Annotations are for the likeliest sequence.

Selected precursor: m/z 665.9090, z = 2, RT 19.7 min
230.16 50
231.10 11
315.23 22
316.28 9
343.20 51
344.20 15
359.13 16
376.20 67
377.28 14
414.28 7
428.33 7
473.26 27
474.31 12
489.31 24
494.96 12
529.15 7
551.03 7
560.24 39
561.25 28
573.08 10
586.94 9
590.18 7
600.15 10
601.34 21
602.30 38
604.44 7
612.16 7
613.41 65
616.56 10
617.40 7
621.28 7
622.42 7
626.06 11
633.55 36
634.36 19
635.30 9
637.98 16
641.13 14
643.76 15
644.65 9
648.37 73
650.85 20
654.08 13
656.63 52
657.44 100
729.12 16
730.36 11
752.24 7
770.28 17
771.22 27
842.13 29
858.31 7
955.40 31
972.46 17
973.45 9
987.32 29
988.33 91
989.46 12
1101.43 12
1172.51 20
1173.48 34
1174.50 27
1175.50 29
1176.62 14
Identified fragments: b1+ at 359.13 | y1+ at 376.20 | y1+ isotope at 377.28 | b2+ at 473.26 | b2+ isotope at 474.31 | y2+ at 489.31 | a3+ at 573.08 | b3+ at 601.34 | y3+ at 602.30 | precursor-H2O++ at 656.63 | b4+ at 729.12 | y5+ at 858.31 | b6+ at 955.40 | y6+ at 972.46 | y6+ isotope at 973.45
First choice: [TMT6plex]-ENQQLIK[TMT6plex]
Confidence: confident
Calculated monoisotopic mass: 1329.8022 Da | Precursor mass error: +0.9 ppm | Intensity explained: 25% | Bond coverage: 6 of 6 | Protein: Transforming acidic coiled-coil-containing protein 3 (TACC3, Q9Y6A5) | Location: 101-107 | Measured neutral mass: 1329.803 Da | Stretches of unproven order: none

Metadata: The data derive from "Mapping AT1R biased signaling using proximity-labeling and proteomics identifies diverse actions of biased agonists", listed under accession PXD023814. Sample source (organism): Homo sapiens. The sample: material: cells (streptavidin-enriched proximity-labeled proteins); genotype: doxycycline-inducible AT1R-APEX overexpression; extract: biotin-streptavidin enrichment; method: TMT multiplexed labeling, Orbitrap. Digestion of the proteins employed trypsin. Dissociation method: CID. Fragment masses are of low resolution, good to about 0.5 m/z.